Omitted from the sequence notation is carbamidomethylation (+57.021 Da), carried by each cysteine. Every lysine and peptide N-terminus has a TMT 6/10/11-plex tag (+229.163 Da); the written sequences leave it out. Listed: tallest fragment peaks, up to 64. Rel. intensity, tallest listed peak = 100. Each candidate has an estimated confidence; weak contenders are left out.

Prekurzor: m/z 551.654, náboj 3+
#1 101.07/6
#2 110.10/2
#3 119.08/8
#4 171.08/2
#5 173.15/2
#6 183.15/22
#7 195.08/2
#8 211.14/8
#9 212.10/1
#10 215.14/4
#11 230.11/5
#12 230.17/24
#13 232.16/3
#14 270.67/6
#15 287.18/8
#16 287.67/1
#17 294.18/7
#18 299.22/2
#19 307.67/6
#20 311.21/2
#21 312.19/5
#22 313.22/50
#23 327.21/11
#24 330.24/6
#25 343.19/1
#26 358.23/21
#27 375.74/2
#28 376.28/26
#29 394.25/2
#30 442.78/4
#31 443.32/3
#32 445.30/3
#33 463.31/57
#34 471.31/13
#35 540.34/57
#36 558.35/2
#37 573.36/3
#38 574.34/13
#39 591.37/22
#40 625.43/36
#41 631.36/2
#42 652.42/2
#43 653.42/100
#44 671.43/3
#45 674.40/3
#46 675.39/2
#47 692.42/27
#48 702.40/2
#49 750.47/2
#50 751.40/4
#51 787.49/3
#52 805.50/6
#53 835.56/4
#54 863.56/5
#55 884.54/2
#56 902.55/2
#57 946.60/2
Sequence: QLS(+79.97)LPLTQSK
Confidence: confident, 99%
Competing matches: none found
Source protein: Myotubularin-related protein 12 (Mtmr12, Q80TA6) | Residues: 562-571 | Protein's organism: Mus musculus
Peak assignments: 101.07 imm Q, 183.15 int. LP-CO, 211.14 int. LP, 212.10 int. TQ-H2O, 215.14 int. LT, 230.11 int. TQ, 230.17 intact tag, 232.16 y2^2+, 287.18 y3-H2O^2+, 287.67 y3-NH3^2+, 294.18 int. PLT-H2O, 312.19 int. PLT, 330.24 a1, 358.23 b1, 376.28 y1, 394.25 y5-H2O^2+, 442.78 y6-H2O^2+, 443.32 a2, 445.30 y2-H2O, 463.31 y2, 471.31 b2, 540.34 b3-H3PO4, 573.36 y3-H2O, 574.34 y3-NH3, 591.37 y3, 653.42 b4-H3PO4, 674.40 y4-H2O, 675.39 y4-NH3, 692.42 y4, 750.47 b5-H3PO4, 751.40 b4, 787.49 y5-H2O, 805.50 y5, 863.56 b6-H3PO4, 884.54 y6-H2O, 902.55 y6

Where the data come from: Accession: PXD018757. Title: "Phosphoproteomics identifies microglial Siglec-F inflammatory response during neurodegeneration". The biological material was derived from Mus musculus. Proteolysis was carried out with trypsin. For these spectra the fragmentation method was HCD.